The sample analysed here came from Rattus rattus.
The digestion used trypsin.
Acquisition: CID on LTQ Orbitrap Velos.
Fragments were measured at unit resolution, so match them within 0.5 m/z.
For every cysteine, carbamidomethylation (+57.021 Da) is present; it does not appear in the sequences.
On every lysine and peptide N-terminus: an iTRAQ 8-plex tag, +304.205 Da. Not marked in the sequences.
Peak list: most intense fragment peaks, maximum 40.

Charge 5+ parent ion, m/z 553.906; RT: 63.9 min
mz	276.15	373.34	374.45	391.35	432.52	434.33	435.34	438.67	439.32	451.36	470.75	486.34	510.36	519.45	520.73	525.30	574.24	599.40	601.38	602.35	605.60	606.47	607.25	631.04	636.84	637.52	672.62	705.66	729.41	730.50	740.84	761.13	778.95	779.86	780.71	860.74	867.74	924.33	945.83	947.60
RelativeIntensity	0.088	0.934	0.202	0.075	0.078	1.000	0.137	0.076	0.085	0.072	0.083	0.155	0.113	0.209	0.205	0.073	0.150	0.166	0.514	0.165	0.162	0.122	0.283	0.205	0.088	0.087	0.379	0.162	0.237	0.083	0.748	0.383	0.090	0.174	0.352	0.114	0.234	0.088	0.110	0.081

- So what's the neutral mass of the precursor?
  Computed: 2764.494 Da. Method: (m/z − 1.00728) × 5.

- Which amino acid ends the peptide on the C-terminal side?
  It is arginine (R).

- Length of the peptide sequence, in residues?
  It has 18 residues.

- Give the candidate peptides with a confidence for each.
  EIPFAKDFYVAFQDLPTR
Posterior probability: 0.99

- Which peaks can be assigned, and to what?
  * 434.33 = b1
* 373.34 = y3
* 740.84 = y16³⁺
* 601.38 = y5
* 729.41 = y6
* 519.45 = a2
* 374.45 = y3+i
* 602.35 = y5+i
* 605.60 = y10²⁺
* 705.66 = b7²⁺
* 486.34 = y4
* 435.34 = b1+i
* 860.74 = b9²⁺
* 945.83 = b11²⁺
* 778.95 = b8²⁺
* 276.15 = y2
* 730.50 = y6+i
* 947.60 = y8
* 438.67 = y7²⁺

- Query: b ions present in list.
  b1, b7, b8, b9 and b11.

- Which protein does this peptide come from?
  DNA replication licensing factor MCM6 (Mcm6, A0ABK0L4H1, Rattus norvegicus), residues 150 to 167.

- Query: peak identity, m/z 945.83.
  Peak m/z 945.83 -> b11²⁺: the first 11 residues (EIPFAKDFYVA), charge 2+.

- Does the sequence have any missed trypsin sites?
  1 found, after K6.